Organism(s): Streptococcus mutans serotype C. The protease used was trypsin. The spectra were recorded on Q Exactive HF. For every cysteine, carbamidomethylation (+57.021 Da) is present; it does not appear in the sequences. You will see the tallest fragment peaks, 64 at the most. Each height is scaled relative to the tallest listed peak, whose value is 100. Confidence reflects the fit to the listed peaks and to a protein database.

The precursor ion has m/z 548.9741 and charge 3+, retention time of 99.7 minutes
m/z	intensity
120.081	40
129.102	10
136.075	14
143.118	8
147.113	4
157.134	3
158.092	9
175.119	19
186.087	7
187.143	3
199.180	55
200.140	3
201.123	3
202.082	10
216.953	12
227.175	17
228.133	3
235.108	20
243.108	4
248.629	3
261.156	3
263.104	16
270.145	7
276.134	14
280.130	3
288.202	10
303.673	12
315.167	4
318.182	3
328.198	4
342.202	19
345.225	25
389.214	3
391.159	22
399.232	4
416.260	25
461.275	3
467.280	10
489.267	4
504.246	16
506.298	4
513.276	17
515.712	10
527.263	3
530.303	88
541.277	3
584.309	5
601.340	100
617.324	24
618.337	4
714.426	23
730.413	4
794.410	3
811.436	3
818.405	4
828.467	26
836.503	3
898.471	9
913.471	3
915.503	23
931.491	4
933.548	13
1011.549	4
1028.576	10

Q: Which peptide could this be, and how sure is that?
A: LIDFQLSNLANAGIR [0.99]

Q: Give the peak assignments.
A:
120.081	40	imm. F
129.102	10	?
136.075	14	?
143.118	8	?
147.113	4	?
157.134	3	?
158.092	9	y1-NH3
175.119	19	y1
186.087	7	internal-AN
187.143	3	?
199.180	55	a2
200.140	3	internal-NL-CO
201.123	3	internal-LS
202.082	10	internal-SN
216.953	12	?
227.175	17	b2
228.133	3	internal-NL
235.108	20	internal-DF-CO
243.108	4	internal-NAG
248.629	3	?
261.156	3	?
263.104	16	internal-DF
270.145	7	?
276.134	14	internal-FQ
280.130	3	?
288.202	10	y2
303.673	12	?
315.167	4	internal-LSN
318.182	3	?
328.198	4	y3-NH3
342.202	19	b3
345.225	25	y3
389.214	3	?
391.159	22	internal-DFQ
399.232	4	y4-NH3
416.260	25	y4
461.275	3	a4
467.280	10	?
489.267	4	b4
504.246	16	internal-IDFQ
506.298	4	?
513.276	17	y5-NH3
515.712	10	?
527.263	3	?
530.303	88	y5
541.277	3	?
584.309	5	y6-NH3
601.340	100	y6
617.324	24	b5
618.337	4	?
714.426	23	y7
730.413	4	b6
794.410	3	?
811.436	3	y8-NH3
818.405	4	?
828.467	26	y8
836.503	3	?
898.471	9	y9-NH3
913.471	3	b8-H2O
915.503	23	y9
931.491	4	b8
933.548	13	?
1011.549	4	y10-NH3
1028.576	10	y10

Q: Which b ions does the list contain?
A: b2, b3, b4, b5, b6 and b8.

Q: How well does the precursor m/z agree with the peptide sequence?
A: The expected m/z is 548.9738, making the error +0.6 ppm.

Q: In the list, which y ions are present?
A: y1, y2, y3, y4, y5, y6, y7, y8, y9 and y10.

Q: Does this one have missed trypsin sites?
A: Zero.